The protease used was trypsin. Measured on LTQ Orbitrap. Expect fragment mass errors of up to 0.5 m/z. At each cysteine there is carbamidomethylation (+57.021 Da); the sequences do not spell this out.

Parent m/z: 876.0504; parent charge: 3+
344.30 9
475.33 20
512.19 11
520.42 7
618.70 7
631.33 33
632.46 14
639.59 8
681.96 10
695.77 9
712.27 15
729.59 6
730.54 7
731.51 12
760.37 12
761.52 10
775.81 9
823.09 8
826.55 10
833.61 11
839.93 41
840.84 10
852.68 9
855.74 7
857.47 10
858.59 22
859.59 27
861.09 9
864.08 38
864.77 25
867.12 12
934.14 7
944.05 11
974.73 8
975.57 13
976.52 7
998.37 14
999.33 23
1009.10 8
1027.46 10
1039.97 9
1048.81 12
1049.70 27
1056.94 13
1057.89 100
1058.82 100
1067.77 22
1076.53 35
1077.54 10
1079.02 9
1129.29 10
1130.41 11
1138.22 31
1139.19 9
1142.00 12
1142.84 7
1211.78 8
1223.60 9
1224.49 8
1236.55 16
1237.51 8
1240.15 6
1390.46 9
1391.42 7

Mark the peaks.
  344.30 y(2) +YR(+6)
  475.33 y(3) +M
  631.33 y(5) +GV
  760.37 y(6) +E
  975.57 y(8) +TN
  1076.53 y(9) +T
  1236.55 y(10) +C
  618.70 y(10)(2+)
  944.05 y(16)(2+)
  1057.89 y(18)(2+) +PM
  1138.22 y(19)(2+) +C
  1211.78 y(20)(2+) +F
  1240.15 y(21)(2+) +G
  512.19 b(4)
  639.59 b(11)(2+)
  1390.46 b(12) +I
  695.77 b(12)(2+)
  775.81 b(13)(2+) +C
  826.55 b(14)(2+) +T
  934.14 b(16)(2+) +TN
  998.37 b(17)(2+) +E
  1142.00 b(20)(2+) +GVM
  1223.60 b(21)(2+) +Y
  864.08 y(14)-H2O(2+)
  1130.41 b(10)-H2O
  712.27 a(6)
  632.46 y(5) iso1
  976.52 y(8) iso1
  1077.54 y(9) iso1
  1237.51 y(10) iso1
  1391.42 b(12) iso1

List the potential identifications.
FGFCPMAAHEEICTTNEGVMYR(+6) - very strong